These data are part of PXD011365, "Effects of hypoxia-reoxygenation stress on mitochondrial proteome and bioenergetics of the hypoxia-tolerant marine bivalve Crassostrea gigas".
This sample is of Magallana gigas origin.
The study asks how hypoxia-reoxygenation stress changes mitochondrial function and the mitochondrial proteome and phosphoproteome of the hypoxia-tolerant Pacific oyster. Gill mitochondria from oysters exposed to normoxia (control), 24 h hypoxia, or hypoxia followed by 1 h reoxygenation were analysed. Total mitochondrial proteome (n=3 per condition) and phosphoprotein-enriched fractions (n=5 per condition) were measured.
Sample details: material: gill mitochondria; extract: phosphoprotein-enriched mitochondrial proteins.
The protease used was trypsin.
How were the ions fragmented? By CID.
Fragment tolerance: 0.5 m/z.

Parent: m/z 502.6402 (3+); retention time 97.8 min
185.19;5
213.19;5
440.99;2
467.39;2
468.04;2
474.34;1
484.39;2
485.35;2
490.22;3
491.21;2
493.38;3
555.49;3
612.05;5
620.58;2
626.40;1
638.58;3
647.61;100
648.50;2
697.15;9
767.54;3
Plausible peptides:
1. IVALNDIGTVHILK | 90%
PTMs: none | Elemental formula: C69H120N18O19 | Calculated monoisotopic mass: 1504.8977 Da | Cleavages seen: 6 of 13 | Observed mass: 1504.899 Da
What each peak is: [(185.19, "a2"), (213.19, "b2"), (555.49, "y10 2+"), (612.05, "y11 2+"), (626.40, "b6"), (638.58, "y12-H2O 2+"), (647.61, "y12 2+"), (697.15, "y13 2+"), (767.54, "y7")]